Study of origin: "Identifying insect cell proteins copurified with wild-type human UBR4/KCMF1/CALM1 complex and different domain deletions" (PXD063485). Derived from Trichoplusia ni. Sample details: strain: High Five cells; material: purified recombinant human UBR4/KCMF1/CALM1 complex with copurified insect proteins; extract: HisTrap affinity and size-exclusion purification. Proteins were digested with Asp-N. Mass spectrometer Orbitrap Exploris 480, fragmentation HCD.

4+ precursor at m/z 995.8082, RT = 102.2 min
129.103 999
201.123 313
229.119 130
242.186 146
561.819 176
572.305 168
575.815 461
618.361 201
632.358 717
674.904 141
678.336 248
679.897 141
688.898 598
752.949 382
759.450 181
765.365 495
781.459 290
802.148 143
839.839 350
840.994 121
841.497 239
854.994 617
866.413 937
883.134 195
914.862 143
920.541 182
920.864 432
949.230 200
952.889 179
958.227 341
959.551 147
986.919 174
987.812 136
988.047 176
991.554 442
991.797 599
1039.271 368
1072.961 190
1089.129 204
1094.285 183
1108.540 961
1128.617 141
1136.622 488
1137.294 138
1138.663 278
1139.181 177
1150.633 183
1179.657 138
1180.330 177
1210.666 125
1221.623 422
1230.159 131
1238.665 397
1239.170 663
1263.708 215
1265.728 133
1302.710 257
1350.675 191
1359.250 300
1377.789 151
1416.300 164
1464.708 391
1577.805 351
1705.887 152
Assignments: 201.123 = int SL, 242.186 = int LK, 572.305 = b5, 575.815 = b10 2+, 632.358 = b11 2+, 678.336 = y5, 679.897 = b12-H2O 2+, 688.898 = b12 2+, 752.949 = b13 2+, 765.365 = y6, 781.459 = b14 2+, 854.994 = b15 2+, 866.413 = y7, 920.541 = b24 3+, 958.227 = b25 3+, 991.554 = precursor-NH3 4+, 991.797 = precursor-NH3 4+ M+1, 1094.285 = y28 3+, 1108.540 = y9, 1136.622 = y19 2+, 1150.633 = b10, 1179.657 = y30 3+, 1221.623 = y10, 1230.159 = y21-NH3 2+, 1238.665 = y21 2+, 1239.170 = y21 2+ M+1, 1263.708 = b11, 1302.710 = y22 2+, 1350.675 = y11, 1359.250 = y23 2+, 1464.708 = y12, 1577.805 = y13, 1705.887 = y14
Peptide: DSLKQKAEHLIIKGFPEKIVKLNELLETSNFQNR (confidence 0.98)
Modified residues: none
Elemental formula: C179H295N49O53
Intensity explained: 65%
Bond coverage: 18 of 33
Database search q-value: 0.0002
Protein match: Proteasome activator complex subunit 3 isoform X1 (LOC113498463, A0A7E5W0X8)
Protein's organism: Trichoplusia ni
Order not fixed by the main ion series: D1-K4, A7-L10, P16-V20, L26-E27, N30-R34